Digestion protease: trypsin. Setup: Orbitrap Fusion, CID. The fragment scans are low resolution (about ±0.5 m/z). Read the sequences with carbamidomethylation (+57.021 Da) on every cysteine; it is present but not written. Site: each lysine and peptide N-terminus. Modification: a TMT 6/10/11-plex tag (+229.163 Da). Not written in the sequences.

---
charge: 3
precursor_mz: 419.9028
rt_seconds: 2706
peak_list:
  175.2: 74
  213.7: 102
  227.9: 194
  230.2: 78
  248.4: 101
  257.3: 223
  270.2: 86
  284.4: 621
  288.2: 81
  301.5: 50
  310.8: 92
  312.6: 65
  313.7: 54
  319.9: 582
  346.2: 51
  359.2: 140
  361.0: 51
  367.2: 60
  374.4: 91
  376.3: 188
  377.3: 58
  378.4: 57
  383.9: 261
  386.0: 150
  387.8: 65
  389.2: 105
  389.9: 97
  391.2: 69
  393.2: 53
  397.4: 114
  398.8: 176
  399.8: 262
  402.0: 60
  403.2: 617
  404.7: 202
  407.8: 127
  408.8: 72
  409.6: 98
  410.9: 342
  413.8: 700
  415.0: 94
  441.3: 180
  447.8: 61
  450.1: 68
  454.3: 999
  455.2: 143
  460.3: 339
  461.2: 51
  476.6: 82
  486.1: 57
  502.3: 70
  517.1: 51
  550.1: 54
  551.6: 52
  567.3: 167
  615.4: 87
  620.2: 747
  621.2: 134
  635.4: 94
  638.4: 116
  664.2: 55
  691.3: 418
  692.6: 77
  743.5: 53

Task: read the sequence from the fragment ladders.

Precursor m/z 419.9028 at 3+ works out to 1256.687 Da neutral mass.

From a start of water plus a proton (19.018), the y ions read from the C-terminal end:
y1 175.2: +156.2 = R
y2 288.2: +113.0 = L/I
y3 359.2: +71.0 = A
y4 460.3: +101.1 = T
y5 620.2: +159.9 = C(+57.02)
y6 691.3: +71.1 = A
MH+ exceeds the last y ion by 566.4, corresponding to residues left unassigned

b ladder (N-terminus first), start = proton (1.007):
b2 454.3: +453.3 = a gap that could be H + S, after taking off the terminal +229.16
b3 567.3: +113.0 = L/I
b4 638.4: +71.1 = A

Result: <453.3>LACTALR, incomplete where a mass is shown. I and L are not distinguished.

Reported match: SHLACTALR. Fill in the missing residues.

- (tmt)-SH: calculated 453.254, observed 453.3
Total: 1256.686 Da calculated, 1256.687 Da from the precursor.

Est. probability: 99%
Assignments:
175.2: y(1)
227.9: b(2)(2+)
270.2: y(2)-18
284.4: b(3)(2+)
288.2: y(2)
310.8: y(5)(2+) or b(4)-18(2+)
319.9: b(4)(2+)
346.2: y(6)(2+)
359.2: y(3)
399.8: b(5)(2+)
403.2: y(7)(2+)
413.8: p-18(3+)
441.3: b(6)-18(2+)
454.3: b(2)
455.2: b(2)+i
460.3: y(4)
461.2: y(4)+i
567.3: b(3)
620.2: y(5)
621.2: y(5)+i
638.4: b(4)
691.3: y(6)